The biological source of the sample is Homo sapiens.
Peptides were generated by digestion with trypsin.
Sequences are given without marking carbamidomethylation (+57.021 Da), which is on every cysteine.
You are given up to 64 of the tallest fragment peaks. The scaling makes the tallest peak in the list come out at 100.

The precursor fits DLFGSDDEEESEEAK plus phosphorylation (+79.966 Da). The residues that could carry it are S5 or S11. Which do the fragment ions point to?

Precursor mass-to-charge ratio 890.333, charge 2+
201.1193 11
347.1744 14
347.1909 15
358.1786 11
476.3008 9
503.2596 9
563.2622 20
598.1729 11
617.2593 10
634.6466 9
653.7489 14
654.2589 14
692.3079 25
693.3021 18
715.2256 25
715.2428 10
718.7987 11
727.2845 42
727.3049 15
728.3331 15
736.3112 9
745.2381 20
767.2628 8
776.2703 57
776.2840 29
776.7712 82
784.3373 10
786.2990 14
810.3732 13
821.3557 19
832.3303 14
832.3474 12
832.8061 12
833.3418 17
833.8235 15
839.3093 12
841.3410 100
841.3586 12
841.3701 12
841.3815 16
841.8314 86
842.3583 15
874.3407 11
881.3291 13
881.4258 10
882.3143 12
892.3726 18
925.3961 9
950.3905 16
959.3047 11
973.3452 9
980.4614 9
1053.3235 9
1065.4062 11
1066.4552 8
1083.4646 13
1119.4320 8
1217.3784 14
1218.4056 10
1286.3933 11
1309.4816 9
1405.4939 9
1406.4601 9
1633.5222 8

Placement on S5 fits y5 at 563.2622, y6 at 692.3079 and b6 at 715.2256; placement on S11 does not. It is on S5, making the peptide DLFGS[+79.9663]DDEEESEEAK.

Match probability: 99%
Labelled peaks:
ion	m/z
a2	201.1193
y3	347.1909
b3-H2O	358.1786
y5	563.2622
b6-H3PO4	617.2593
y12-H3PO4++	653.7489
y6	692.3079
b6	715.2256
y13-H3PO4++	727.2845
y13-H2O++	767.2628
y13++	776.2703
y13++ M+1	776.7712
y7	821.3557
y14++	832.8061
precursor-H3PO4++	841.3410
precursor-H2O++	881.3291
y8	950.3905
b8	959.3047
y9	1065.4062
b10	1217.3784
b11-H2O	1286.3933
b14	1633.5222